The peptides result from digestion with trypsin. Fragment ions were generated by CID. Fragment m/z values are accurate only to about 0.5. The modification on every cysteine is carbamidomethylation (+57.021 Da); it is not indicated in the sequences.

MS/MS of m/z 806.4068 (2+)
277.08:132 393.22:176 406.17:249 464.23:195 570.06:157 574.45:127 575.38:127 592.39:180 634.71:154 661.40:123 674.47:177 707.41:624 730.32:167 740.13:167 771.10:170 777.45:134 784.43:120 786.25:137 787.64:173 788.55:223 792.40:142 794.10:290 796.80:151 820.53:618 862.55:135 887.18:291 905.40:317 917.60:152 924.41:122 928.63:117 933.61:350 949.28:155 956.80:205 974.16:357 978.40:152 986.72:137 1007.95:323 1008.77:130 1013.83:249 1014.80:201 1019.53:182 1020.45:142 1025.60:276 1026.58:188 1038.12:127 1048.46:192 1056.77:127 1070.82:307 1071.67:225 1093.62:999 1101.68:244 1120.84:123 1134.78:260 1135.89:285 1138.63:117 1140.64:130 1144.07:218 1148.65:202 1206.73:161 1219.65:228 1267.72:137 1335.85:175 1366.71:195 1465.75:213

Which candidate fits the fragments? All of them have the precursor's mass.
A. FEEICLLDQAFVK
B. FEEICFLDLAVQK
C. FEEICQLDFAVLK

Option A, FEEICLLDQAFVK.

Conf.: confident, 99%
Peak annotations: 277.08 b2; 393.22 y3; 406.17 b3; 464.23 y4; 574.45 y5-18; 575.38 y5-17; 592.39 y5; 661.40 b5-18; 707.41 y6; 792.40 b6; 820.53 y7; 905.40 b7; 933.61 y8; 1093.62 y9; 1148.65 b9; 1206.73 y10; 1219.65 b10; 1335.85 y11; 1366.71 b11; 1465.75 b12